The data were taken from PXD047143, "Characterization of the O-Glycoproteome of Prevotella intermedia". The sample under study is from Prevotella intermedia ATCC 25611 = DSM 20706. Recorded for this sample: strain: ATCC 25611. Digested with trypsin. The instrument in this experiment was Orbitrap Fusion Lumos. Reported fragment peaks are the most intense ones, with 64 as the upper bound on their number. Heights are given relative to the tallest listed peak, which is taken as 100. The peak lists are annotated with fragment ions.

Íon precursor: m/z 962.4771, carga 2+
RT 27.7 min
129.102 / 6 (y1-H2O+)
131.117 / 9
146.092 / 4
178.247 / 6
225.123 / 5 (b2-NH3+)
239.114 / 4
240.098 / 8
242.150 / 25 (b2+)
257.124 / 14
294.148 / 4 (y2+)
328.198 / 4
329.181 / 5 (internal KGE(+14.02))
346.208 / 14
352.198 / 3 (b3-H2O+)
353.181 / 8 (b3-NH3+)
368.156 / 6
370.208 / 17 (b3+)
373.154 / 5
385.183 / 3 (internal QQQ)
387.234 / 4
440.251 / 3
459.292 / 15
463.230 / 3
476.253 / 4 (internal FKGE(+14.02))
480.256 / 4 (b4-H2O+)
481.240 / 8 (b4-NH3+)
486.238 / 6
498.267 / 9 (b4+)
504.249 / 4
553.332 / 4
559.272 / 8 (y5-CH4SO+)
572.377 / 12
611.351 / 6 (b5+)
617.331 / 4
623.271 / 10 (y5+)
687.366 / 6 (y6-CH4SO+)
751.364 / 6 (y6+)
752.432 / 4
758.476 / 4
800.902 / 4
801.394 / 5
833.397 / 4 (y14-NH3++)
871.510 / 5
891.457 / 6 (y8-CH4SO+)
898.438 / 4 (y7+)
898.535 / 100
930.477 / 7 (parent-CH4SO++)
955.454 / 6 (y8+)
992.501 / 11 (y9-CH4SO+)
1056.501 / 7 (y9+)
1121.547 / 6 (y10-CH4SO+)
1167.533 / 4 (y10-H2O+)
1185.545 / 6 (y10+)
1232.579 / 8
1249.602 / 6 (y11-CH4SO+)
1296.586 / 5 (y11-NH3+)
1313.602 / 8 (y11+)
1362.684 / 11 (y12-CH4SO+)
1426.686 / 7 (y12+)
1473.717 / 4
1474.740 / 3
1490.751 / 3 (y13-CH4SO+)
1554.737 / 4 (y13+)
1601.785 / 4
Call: LQQQLQETGFKGE(+14.02)EM(+15.99)K
P(correct): 45%
Also possible: LQQQLQETGFKGEE(+14.02)M(+15.99)K (45%)
These differ only in where the modification sits.